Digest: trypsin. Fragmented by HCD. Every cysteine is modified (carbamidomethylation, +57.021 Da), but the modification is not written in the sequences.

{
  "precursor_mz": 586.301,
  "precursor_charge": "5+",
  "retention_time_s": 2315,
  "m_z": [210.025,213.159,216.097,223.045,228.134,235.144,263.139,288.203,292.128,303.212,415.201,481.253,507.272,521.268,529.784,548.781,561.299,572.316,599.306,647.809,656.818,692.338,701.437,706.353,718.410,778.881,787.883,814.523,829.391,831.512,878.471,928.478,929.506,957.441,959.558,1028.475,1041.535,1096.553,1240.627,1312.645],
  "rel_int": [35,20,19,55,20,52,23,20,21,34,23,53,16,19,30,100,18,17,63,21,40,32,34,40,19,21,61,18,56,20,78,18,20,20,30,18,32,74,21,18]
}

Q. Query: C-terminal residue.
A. That is arginine (R).

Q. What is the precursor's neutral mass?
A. It comes to 2926.469 Da, via (m/z − 1.00728) × 5.

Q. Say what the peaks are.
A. 213.159 [b2+], 235.144 [int. YV-CO], 263.139 [int. YV], 292.128 [int. YQ], 303.212 [y2+], 415.201 [y6++], 521.268 [b10++], 548.781 [y9++], 561.299 [y4+], 599.306 [y10++], 647.809 [y11-H2O++], 656.818 [y11++], 692.338 [y5+], 706.353 [y12++], 778.881 [y13-H2O++], 787.883 [y13++], 829.391 [y6+], 878.471 [b9+], 1041.535 [b10+], 1096.553 [y9+], 1240.627 [b12+]

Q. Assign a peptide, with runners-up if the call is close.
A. IVGIHTEGAYQAIYVDTPGLHMEEKR - 99%

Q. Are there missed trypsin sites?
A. Missed after K25; count 1.